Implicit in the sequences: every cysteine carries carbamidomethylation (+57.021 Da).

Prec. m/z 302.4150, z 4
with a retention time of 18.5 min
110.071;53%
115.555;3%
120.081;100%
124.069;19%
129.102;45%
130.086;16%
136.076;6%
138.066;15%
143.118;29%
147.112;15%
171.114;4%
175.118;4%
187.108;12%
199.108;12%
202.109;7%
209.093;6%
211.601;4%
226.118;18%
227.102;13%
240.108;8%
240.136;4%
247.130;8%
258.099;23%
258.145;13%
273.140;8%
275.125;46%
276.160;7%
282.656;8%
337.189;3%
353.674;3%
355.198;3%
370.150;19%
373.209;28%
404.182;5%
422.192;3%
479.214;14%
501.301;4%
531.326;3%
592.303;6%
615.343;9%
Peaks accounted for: 147.112 y1 +K, 276.160 y2 +E, 373.209 y3 +P, 187.108 y3 2+, 501.301 y4 +K, 615.343 y5 +N, 275.125 b2 +HH, 138.066 b2 2+, 422.192 b3 +F, 211.601 b3 2+, 479.214 b4 +G, 240.108 b4 2+, 592.303 b5 +I, 353.674 b6 2+ +N, 129.102 y1-H2O, 130.086 y1-NH3, 258.145 y2-H2O, 355.198 y3-H2O, 404.182 b3-H2O, 247.130 a2, 143.118 int. GI-CO, 171.114 int. GI, 199.108 int. PE-CO, 209.093 int. PE-H2O, 227.102 int. PE, 110.071 imm H, 120.081 imm F
Match: HHFGINKPEK [0.99]
Monoisotopic mass: 1205.6305 Da; Mass error: +0.3 ppm; Matched intensity: 79%; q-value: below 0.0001; Protein's organism: Homo sapiens; Neutral mass: 1205.631 Da

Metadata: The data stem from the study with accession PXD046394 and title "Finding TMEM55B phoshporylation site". The sample is from Homo sapiens. Conditions of this sample: strain: U2OS; material: cells; genotype: TMEM55B wild type-GFP expression (adenovirus); treatment: sodium arsenite; dose: 300 µM; time: 2 h; extract: GFP pull-down, gel band, chymotrypsin digest. The mass spectrometer used was Orbitrap Fusion Lumos, with HCD as the fragmentation method.